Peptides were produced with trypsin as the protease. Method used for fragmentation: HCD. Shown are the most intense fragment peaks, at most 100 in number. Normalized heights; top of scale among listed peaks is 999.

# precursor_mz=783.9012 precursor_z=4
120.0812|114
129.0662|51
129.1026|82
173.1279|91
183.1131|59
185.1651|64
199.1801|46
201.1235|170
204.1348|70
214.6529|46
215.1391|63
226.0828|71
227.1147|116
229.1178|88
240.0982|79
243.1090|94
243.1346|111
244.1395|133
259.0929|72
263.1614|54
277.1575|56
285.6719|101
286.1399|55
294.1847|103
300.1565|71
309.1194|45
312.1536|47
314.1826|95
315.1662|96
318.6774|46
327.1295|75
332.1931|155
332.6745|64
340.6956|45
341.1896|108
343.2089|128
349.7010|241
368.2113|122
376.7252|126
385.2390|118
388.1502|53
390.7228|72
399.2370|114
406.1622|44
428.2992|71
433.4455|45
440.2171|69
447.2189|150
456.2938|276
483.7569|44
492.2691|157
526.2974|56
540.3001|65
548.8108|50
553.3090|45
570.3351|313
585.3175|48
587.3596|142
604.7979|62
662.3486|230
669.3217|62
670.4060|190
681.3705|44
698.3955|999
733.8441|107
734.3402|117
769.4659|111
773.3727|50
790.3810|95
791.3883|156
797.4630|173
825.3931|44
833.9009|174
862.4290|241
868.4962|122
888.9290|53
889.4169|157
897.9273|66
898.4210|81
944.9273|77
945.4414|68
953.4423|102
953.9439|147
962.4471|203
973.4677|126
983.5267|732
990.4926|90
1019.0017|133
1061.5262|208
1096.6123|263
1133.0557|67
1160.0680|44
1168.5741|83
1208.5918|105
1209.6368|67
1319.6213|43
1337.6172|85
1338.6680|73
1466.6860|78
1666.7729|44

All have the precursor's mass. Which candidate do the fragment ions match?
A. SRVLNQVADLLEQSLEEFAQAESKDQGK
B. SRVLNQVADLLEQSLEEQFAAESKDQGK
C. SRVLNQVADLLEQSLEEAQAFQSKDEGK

A - SRVLNQVADLLEQSLEEFAQAESKDQGK. Number of matched b and y ions: 36 for A, 34 for B and 30 for C.

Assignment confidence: firm
Assignments:
204.1348 y2
332.1931 y3
447.2189 y4
662.3486 y6
791.3883 y7
862.4290 y8
990.4926 y9
1061.5262 y10
1208.5918 y11
604.7979 y11^2
1337.6172 y12
669.3217 y12^2
1466.6860 y13
733.8441 y13^2
790.3810 y14^2
1666.7729 y15
833.9009 y15^2
897.9273 y16^2
962.4471 y17^2
1019.0017 y18^2
1133.0557 y20^2
1168.5741 y21^2
244.1395 b2
343.2089 b3
456.2938 b4
570.3351 b5
285.6719 b5^2
698.3955 b6
349.7010 b6^2
797.4630 b7
399.2370 b7^2
868.4962 b8
983.5267 b9
492.2691 b9^2
1096.6123 b10
548.8108 b10^2
129.1026 y1-18
314.1826 y3-18
315.1662 y3-17
773.3727 y7-18
973.4677 y9-17
1319.6213 y12-18
825.3931 y15-17^2
888.9290 y16-18^2
889.4169 y16-17^2
953.4423 y17-18^2
953.9439 y17-17^2
1160.0680 y21-17^2
227.1147 b2-17
553.3090 b5-17
277.1575 b5-17^2
681.3705 b6-17
340.6956 b6-18^2
341.1896 b6-17^2
390.7228 b7-17^2
483.7569 b9-17^2
540.3001 b10-17^2
428.2992 a4
769.4659 a7
173.1279 int(SL-28)
183.1131 int(SL-18)
201.1235 int(SL)
215.1391 int(LE-28)
229.1178 int(DL)
243.1090 int(NQ)
243.1346 int(LE)
259.0929 int(EE)
286.1399 int(VAD)
300.1565 int(ADL)
388.1502 int(EEF-18)
406.1622 int(EEF)
120.0812 immonium F
734.3402 y13^2+i
898.4210 y16^2+i